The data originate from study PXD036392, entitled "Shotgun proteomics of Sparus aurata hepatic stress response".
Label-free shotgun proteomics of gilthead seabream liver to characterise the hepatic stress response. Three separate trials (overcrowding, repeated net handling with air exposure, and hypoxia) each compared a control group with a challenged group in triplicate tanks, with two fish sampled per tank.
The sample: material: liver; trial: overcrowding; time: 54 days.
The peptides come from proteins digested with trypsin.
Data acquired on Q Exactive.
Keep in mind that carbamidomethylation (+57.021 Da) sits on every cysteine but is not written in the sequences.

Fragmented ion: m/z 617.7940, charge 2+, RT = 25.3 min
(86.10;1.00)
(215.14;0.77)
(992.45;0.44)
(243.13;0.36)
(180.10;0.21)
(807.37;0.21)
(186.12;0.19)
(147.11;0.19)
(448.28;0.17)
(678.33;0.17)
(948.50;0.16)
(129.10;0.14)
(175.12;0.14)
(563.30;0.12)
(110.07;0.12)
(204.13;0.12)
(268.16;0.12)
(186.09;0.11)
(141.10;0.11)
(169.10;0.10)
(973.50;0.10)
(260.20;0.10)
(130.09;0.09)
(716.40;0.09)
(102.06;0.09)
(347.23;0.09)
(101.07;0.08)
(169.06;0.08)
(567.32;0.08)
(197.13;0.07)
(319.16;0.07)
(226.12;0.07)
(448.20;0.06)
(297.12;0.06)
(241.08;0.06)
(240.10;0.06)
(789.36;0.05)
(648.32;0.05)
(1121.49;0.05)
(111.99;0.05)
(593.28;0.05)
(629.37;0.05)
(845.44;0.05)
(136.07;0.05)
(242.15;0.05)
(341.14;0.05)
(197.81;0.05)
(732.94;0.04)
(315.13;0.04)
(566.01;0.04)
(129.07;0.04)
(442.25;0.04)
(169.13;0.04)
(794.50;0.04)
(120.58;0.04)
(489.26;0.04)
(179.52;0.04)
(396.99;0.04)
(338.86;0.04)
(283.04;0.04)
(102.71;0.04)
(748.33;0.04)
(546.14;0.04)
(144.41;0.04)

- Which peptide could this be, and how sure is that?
  LEGQEDDTSLK
ID confidence: 99%

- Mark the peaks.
  147.11,y1 +K
260.20,y2 +L
347.23,y3 +S
448.28,y4 +T
563.30,y5 +D
678.33,y6 +D
807.37,y7 +E
992.45,y9 +GQ
1121.49,y10 +E
243.13,b2 +LE
129.10,y1-18
130.09,y1-17
789.36,y7-18
215.14,a2
186.09,int(GQ)
297.12,int(EGQ-18)
315.13,int(EGQ)
86.10,imm(L/I)
101.07,imm(Q)
102.06,imm(E)
Likely co-fragmented peptide: LM[+15.9949]QESGVAVQR [z=2] - y1 175.12, y6 629.37, y7 716.40, y8 845.44, y9 973.50